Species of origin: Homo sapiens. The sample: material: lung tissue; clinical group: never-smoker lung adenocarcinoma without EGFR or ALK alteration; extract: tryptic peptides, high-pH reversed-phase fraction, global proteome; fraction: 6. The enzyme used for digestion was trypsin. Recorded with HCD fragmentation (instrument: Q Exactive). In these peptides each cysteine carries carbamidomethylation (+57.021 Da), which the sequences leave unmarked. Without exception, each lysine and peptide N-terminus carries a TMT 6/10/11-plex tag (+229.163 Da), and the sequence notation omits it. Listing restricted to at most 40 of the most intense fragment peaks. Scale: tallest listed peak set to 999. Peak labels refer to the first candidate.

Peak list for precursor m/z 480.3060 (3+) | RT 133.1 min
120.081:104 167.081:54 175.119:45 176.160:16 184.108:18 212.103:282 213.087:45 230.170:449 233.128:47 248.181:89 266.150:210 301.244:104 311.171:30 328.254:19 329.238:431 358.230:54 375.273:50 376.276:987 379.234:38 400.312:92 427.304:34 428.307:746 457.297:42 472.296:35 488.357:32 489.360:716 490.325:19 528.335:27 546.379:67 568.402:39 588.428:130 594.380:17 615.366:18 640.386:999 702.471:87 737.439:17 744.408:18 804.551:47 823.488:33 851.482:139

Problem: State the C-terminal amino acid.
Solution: K, lysine.

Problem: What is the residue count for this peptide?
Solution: Its length is 9 residues.

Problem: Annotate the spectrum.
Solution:
- 376.276: y1 +K
- 489.360: y2 +I
- 588.428: y3 +V
- 702.471: y4 +N
- 329.238: b1 +V
- 428.307: b2 +V
- 640.386: b4 +PD
- 737.439: b5 +P
- 851.482: b6 +N
- 301.244: a1
- 400.312: a2
- 823.488: a6
- 184.108: int(PN-CO)
- 212.103: int(PN)
- 213.087: int(PD)
- 311.171: int(PNV)
- 230.170: whole tag

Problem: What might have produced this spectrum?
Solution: VVPDPNVIK
Certainty: very high

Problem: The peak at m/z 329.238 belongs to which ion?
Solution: The m/z 329.238 peak is b1, meaning the first residue (V), charge 1+.

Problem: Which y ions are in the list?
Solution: y1, y2, y3 and y4.

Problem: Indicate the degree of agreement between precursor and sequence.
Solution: Calculated m/z: 480.3060; error: +0.1 ppm.

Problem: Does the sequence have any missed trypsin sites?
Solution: No site was missed.